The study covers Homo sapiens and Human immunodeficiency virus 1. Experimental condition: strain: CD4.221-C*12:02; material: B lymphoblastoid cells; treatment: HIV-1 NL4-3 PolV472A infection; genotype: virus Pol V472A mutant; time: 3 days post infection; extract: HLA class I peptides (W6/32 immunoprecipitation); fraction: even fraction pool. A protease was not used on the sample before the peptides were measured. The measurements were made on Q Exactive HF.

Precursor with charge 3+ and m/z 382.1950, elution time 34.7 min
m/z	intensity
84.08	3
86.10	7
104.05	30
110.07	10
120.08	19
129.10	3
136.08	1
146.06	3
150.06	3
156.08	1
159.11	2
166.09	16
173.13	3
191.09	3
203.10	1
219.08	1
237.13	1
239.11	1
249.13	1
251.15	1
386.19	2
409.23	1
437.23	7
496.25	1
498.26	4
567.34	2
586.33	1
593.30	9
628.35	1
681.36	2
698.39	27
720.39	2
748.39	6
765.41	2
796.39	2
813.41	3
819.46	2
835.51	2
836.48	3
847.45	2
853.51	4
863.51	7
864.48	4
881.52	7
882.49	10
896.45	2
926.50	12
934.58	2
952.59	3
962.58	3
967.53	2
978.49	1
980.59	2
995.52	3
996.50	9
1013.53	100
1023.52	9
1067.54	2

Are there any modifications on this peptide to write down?
No, none to report.

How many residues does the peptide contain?
9 residues long.

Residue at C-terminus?
Methionine, M.

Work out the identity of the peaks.
150.06 y1 +M; 249.13 y2 +V; 386.19 y3 +H; 698.39 y5 +RR; 813.41 y6 +D; 926.50 y7 +I; 1013.53 y8 +S; 219.08 b2 +MS; 896.45 b7; 995.52 b8 +V; 498.26 b8++; 681.36 y5-NH3; 796.39 y6-NH3; 996.50 y8-NH3; 978.49 b8-NH3; 191.09 a2; 967.53 a8; 237.13 int(HV); 86.10 imm. L/I; 104.05 imm. M; 110.07 imm. H

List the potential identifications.
1. MSIDRRHVM, probability 99%

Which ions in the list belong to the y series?
y1, y2, y3, y5, y6, y7 and y8.